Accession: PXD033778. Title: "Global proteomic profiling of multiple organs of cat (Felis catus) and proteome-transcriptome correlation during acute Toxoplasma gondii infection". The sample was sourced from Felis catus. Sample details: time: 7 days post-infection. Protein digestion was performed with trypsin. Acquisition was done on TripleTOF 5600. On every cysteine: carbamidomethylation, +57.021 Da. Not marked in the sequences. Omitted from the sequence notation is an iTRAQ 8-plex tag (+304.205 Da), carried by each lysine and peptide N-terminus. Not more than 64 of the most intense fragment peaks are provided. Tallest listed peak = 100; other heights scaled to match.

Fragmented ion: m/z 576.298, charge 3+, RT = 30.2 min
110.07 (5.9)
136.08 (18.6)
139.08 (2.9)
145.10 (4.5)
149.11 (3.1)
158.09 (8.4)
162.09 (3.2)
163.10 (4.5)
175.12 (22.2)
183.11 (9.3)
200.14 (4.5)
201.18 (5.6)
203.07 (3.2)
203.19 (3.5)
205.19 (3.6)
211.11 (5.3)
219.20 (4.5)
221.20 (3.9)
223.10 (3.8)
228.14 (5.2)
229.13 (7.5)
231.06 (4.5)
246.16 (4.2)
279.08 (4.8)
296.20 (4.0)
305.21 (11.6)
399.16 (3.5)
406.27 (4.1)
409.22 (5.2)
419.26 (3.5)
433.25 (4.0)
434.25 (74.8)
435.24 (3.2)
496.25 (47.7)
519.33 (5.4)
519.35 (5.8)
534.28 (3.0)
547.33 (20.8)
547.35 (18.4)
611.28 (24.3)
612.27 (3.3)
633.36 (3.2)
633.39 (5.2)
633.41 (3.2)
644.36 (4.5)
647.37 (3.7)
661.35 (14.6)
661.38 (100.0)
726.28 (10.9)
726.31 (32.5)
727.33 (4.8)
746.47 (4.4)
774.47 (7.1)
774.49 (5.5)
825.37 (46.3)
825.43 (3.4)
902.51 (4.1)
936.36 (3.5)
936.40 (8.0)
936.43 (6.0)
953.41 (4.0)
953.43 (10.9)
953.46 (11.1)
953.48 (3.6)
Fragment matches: Y immonium 136.08; y1-17 158.09; y1 175.12; internal LN-28 200.14; internal DS 203.07; internal LN 228.14; y2-17 229.13; internal DD 231.06; y2 246.16; a1 406.27; y3 409.22; b1 434.25; y4 496.25; a2 519.33; b2 547.35; y5 611.28; a3 633.39; b3-17 644.36; b3 661.38; y6 726.31; a4 746.47; b4 774.47; y7 825.37; b5 902.51; y8-17 936.40; y8 953.43
Sequences that fit:
1. ELNIQVDDSYAR | high
Intensity explained: 70%; Cleavages seen: 11 of 11; Protein: Phosphoinositide phospholipase C (PLCD1, A0ABI7WPV0); Organism: Felis catus; Precursor neutral mass: 1725.872 Da